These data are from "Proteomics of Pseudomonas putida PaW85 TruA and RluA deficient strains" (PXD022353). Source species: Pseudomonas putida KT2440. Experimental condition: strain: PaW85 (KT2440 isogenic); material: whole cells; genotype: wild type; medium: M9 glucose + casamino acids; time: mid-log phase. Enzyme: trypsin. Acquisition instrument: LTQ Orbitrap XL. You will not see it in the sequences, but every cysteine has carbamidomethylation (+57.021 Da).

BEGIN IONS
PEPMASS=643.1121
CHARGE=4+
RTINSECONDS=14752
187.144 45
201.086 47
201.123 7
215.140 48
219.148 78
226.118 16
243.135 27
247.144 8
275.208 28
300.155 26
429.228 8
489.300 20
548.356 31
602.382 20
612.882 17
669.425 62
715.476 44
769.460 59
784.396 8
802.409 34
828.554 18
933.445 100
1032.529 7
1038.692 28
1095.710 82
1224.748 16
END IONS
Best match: FVNKPDTMVAELEGPLLLLVDKK
Estimated confidence: almost certain
Elemental formula: C118H197N27O34S
Calculated monoisotopic mass: 2568.4237 Da
Matched intensity: 91%
Bond coverage: 13 of 22
From protein: Chaperonin GroEL (groEL, Q88N55)
Residues: 204-226
Taxon: Pseudomonas putida
Measured neutral mass: 2568.419 Da
Cleavage: one end was not made by the enzyme
Ion assignments: 201.09 is int AE; 215.14 is int EL-28; 219.15 is a2; 243.14 is int EL; 247.14 is b2; 275.21 is y2; 300.16 is int VAE; 489.30 is y4; 548.36 is y10^2; 602.38 is y5; 612.88 is y11^2; 669.43 is y12^2; 715.48 is y6; 769.46 is y14^2; 784.40 is b7-18; 802.41 is b7; 828.55 is y7; 933.45 is b8; 1032.53 is b9; 1038.69 is y9; 1095.71 is y10; 1224.75 is y11